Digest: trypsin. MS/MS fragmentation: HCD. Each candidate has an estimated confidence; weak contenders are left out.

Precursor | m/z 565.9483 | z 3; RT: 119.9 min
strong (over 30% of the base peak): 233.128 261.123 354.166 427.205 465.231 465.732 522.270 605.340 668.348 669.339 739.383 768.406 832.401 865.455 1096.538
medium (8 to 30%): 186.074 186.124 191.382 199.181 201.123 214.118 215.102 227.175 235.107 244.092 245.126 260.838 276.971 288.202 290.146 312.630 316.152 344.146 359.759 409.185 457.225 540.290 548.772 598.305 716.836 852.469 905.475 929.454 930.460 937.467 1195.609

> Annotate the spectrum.
290.15 y2 +DR
427.21 y3 +H
540.29 y4 +L
668.35 y5 +Q
739.38 y6 +A
852.47 y7 +I
1096.54 y9 +DE
548.77 y9(2+)
1195.61 y10 +V
598.31 y10(2+)
344.15 internal-VDE

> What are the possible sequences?
SAENVVDEIAQLHDR (near certain)
Probably mixed in: SLPYFIM[Oxidation]SR/2 at m/z 565.29, with b2 201.12, y3 409.19, y4 522.27, y5 669.34, y6 832.40, y7 929.45